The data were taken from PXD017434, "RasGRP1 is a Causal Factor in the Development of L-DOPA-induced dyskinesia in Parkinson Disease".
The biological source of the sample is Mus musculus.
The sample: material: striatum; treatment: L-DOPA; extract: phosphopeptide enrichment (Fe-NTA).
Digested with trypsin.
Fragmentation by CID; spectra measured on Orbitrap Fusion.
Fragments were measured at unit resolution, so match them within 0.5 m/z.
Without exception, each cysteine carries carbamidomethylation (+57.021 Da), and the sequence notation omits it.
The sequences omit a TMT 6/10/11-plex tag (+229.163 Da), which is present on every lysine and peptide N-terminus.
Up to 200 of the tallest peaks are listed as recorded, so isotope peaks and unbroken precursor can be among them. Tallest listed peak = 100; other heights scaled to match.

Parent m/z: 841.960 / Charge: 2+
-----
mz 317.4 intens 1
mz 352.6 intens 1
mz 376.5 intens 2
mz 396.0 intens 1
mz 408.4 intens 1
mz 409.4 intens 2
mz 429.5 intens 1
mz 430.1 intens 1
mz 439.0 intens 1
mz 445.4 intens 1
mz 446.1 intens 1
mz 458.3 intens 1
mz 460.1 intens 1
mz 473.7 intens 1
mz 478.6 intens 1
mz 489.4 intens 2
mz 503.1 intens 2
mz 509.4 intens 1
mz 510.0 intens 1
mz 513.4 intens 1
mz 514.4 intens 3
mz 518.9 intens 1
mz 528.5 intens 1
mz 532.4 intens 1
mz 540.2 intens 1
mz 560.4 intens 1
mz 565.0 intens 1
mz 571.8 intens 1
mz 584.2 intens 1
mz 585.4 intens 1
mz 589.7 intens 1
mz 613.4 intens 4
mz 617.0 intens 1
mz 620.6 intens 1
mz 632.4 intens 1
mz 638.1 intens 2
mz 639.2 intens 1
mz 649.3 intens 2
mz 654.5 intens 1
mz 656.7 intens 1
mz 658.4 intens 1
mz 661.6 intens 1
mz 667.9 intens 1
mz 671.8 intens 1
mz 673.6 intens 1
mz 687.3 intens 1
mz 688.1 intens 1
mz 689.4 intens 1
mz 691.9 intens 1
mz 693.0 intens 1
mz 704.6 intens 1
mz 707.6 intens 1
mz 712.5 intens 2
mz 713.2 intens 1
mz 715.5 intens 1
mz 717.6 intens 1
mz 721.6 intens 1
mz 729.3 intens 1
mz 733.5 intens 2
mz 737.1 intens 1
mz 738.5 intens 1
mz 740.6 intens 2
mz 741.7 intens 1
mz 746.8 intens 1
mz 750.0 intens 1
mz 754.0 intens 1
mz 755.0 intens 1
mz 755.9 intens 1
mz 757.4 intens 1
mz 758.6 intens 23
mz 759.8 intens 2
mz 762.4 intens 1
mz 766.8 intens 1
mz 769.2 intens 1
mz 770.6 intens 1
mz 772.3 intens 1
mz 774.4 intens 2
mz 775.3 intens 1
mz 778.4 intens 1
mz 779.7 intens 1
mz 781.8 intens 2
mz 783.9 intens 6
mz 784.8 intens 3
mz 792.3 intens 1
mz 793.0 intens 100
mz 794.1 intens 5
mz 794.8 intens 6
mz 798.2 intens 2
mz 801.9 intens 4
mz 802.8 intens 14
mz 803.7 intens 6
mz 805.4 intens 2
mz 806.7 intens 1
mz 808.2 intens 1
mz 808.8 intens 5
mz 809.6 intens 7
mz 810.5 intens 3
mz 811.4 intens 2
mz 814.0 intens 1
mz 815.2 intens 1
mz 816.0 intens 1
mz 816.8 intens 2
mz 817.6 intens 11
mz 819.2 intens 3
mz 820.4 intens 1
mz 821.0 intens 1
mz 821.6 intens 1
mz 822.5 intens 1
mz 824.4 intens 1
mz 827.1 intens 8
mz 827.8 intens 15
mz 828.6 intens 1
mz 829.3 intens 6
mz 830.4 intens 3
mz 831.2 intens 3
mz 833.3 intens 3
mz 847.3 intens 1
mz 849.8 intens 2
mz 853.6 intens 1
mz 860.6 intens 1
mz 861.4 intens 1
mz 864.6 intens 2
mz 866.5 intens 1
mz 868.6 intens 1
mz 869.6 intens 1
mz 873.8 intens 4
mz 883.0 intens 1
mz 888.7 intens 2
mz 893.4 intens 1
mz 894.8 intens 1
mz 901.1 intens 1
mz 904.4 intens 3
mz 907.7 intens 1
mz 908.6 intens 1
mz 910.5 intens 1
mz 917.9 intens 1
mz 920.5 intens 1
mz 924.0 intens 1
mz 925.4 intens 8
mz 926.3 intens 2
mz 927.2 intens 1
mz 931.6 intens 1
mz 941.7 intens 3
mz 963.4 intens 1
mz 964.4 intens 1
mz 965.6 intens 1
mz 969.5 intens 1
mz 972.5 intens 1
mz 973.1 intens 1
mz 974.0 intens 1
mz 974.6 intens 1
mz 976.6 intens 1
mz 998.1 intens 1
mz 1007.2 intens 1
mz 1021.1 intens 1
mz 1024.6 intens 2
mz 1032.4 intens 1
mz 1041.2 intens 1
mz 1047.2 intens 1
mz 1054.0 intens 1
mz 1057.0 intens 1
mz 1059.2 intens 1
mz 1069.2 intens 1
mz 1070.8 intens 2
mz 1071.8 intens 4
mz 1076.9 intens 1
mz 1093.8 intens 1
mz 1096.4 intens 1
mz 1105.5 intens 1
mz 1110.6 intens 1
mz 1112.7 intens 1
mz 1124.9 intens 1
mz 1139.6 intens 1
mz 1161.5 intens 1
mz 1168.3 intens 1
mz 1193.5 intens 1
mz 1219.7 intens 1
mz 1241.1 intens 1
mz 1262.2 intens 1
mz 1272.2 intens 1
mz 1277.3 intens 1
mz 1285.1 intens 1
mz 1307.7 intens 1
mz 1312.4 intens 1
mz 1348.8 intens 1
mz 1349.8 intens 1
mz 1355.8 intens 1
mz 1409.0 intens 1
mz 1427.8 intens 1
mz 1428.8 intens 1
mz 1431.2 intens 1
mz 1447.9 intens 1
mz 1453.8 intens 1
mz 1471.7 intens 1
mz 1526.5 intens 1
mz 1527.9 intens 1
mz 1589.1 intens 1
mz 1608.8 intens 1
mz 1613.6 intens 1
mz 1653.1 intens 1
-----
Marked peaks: y5 at 758.6, y8 +VVD at 1071.8, b5 at 810.5, b6 +D at 925.4, b3-H3PO4 at 514.4, b4-H3PO4 at 613.4, prec-H3PO4 2+ at 793.0, prec-H2O 2+ at 833.3, y5 isotope at 759.8, b5 isotope at 811.4, b6 isotope at 926.3
Interpretation: S[Phospho]QSVVDPTALK
Estimated confidence: 55%
Could also be: SQS[Phospho]VVDPTALK 45%
From protein: Clavesin-2 (Clvs2, Q8BG92)
Protein positions: 300-310
Taxon: Mus musculus
Precursor neutral mass: 1681.905 Da